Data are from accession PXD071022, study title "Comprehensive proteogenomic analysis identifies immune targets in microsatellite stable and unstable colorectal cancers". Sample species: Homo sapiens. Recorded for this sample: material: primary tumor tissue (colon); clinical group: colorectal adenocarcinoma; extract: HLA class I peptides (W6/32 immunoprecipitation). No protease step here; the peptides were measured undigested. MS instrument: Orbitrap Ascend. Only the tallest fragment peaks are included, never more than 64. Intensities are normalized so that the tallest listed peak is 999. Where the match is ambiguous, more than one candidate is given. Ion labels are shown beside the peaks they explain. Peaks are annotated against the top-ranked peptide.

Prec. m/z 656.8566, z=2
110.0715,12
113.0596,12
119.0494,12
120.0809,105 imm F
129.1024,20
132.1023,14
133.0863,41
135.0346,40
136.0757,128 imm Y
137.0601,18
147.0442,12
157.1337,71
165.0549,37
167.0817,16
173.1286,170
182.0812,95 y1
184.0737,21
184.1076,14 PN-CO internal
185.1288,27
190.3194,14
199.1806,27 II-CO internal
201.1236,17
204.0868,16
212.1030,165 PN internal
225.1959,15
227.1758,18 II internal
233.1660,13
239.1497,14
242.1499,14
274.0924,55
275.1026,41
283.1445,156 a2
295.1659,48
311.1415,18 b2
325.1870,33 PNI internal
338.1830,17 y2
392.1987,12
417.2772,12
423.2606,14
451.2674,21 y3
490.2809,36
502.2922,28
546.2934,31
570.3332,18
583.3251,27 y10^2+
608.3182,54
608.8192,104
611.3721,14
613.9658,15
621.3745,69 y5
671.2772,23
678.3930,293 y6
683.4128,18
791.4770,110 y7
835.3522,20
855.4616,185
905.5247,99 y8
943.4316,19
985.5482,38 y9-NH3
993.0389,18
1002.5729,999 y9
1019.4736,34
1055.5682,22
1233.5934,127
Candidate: FYPNIGGIIRY, probability 99%
Modifications: none | Monoisotopic mass: 1311.6976 Da | Precursor error: +0.8 ppm | Explained intensity: 61% | Cleavages seen: 9 of 10 | Source protein: Neutral amino acid transporter 9 (SLC38A9, Q8NBW4) | Neutral mass: 1311.699 Da